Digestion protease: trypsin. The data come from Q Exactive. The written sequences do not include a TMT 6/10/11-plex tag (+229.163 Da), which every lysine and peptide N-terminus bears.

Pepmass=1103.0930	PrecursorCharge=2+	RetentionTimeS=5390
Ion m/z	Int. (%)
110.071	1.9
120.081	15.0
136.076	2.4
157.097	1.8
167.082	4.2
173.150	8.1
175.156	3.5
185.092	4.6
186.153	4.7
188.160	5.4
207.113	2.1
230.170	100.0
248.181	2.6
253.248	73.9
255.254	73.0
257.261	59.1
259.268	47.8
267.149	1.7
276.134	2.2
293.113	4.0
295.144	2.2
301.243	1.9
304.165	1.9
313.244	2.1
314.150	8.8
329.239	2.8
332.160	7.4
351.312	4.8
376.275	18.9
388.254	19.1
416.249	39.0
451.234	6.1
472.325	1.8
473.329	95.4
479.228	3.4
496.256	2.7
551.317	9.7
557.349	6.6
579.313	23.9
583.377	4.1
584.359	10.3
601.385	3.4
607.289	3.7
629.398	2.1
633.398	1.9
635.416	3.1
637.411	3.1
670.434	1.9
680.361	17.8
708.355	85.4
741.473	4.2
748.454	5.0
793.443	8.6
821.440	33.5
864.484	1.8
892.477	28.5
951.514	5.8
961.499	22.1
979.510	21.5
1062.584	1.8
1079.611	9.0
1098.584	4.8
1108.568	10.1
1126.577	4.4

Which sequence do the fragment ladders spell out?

The neutral mass of the precursor (m/z 1103.0930, 2+) is 2204.171 Da.

y series (read from the C-terminus; start 19.018, water plus a proton):
y1 376.275: +357.257 = K(+229.16)
y2 473.329: +97.054 = P
y3 601.385: +128.056 = Q
y4 748.454: +147.069 = F
y? 1079.611: +331.157 = unidentified residues
From: last y ion; to: whole peptide (MH+); difference: 1125.57 = unidentified residues

Stepping through the b ions from the N-terminus, beginning from a proton (1.007):
b1 416.249: +415.242 = W with the terminal +229.16
b2 579.313: +163.064 = Y
b3 708.355: +129.042 = E
b4 821.440: +113.085 = L/I
b5 892.477: +71.037 = A
b6 979.510: +87.033 = S
b7 1126.577: +147.067 = F

These singly charged ions give only part of the sequence: WYELASF[331.157 Da]FQPK. I and L are not distinguished.

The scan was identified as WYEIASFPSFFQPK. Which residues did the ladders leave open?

Gap 331.157 -> PSF (331.153)
The peptide's calculated mass is 2204.171 Da.

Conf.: secure
Peak assignments:
230.17,tag ion
473.33,y2+
708.36,b3+
416.25,b1+
821.44,b4+
892.48,b5+
579.31,b2+
961.50,b6-H2O+
979.51,b6+
388.25,a1+
376.28,y1+
680.36,a3+
120.08,imm. F
584.36,y3-NH3+
1108.57,b7-H2O+
551.32,a2+
1079.61,y7+
314.15,int(SFP-H2O)
793.44,a4+
332.16,int(SFP)
951.51,a6+
748.45,y4+
1098.58,a7+
185.09,int(PS)
1126.58,b7+
167.08,int(PS-H2O)
583.38,y3-H2O+
293.11,int(YE)
607.29,int(PSFFQ)
479.23,int(FPSF)
601.39,y3+
136.08,imm. Y
276.13,int(FQ)
295.14,int(FF)
864.48,a5+
1062.58,y7-NH3+
157.10,int(PS-CO)
267.15,int(FF-CO)